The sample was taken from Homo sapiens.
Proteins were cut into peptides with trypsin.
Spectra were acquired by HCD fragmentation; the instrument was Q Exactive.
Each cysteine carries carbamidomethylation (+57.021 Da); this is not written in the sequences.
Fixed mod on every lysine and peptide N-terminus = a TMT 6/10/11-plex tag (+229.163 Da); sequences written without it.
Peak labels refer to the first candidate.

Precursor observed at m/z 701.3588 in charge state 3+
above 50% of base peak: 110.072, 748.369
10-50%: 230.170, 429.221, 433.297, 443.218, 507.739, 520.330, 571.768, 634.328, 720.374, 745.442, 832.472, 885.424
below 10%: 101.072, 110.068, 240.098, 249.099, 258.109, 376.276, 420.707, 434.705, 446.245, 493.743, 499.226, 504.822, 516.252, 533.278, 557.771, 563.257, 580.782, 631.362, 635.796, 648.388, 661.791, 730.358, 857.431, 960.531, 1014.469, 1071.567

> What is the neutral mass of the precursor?
The m/z less the proton mass (1.00728), all multiplied by 3, is 2101.055 Da.

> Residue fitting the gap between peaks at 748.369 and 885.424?
Observed 137.055, residue mass 137.059, matched to histidine (H).

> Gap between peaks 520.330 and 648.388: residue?
The residue mass of glutamine (Q) is 128.059, which matches the gap of 128.058.

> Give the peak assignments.
376.276 -> y1, 433.297 -> y2, 520.330 -> y3, 648.388 -> y4, 745.442 -> y5, 832.472 -> y6, 960.531 -> y7, 446.245 -> b2, 533.278 -> b3, 634.328 -> b4, 748.369 -> b5, 885.424 -> b6, 443.218 -> b6 2+, 1014.469 -> b7, 507.739 -> b7 2+, 571.768 -> b8 2+, 635.796 -> b9 2+, 631.362 -> y4-NH3, 1071.567 -> y8-NH3, 730.358 -> b5-H2O, 434.705 -> b6-NH3 2+, 499.226 -> b7-NH3 2+, 563.257 -> b8-NH3 2+, 720.374 -> a5, 857.431 -> a6, 240.098 -> EQ-H2O internal, 258.109 -> EQ internal, 101.072 -> imm(Q), 110.072 -> imm(H), 230.170 -> cleaved tag

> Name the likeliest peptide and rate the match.
SESTNHEQQSPQSGK - very strong